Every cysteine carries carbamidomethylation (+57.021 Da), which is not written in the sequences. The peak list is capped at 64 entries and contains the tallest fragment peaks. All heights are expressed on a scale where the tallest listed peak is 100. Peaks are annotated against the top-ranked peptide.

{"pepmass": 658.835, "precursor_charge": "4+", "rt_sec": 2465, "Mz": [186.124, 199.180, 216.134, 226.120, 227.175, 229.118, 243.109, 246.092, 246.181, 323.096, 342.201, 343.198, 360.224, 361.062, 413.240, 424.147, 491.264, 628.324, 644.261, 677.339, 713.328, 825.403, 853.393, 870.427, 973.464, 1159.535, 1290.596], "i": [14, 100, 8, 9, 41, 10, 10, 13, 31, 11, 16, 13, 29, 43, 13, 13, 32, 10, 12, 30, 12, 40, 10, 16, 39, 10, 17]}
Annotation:
- 246.181: y2
- 360.224: y3
- 491.264: y4
- 677.339: y5
- 825.403: y13 2+
- 227.175: b2
- 342.201: b3
- 413.240: b4
- 628.324: b6
- 870.427: b8
- 343.198: y3-NH3
- 853.393: b8-NH3
- 199.180: a2
- 226.120: int(PQ)
- 229.118: int(LD)
- 243.109: int(NQ)
- 246.092: int(MN)
Candidate peptides:
* ILDATNNQLPQDRESLFWMNVK, probability 90%
Modified residues: none
Calculated mass: 2631.3115 Da
Intensity explained: 70%
Bond coverage: 10 of 21
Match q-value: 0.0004
Precursor neutral mass: 2631.311 Da
Order not fixed by the main ion series: T5-N6, N7-Q8, P10-F17, V21-K22

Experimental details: Protease: trypsin. The spectra were recorded on Q Exactive.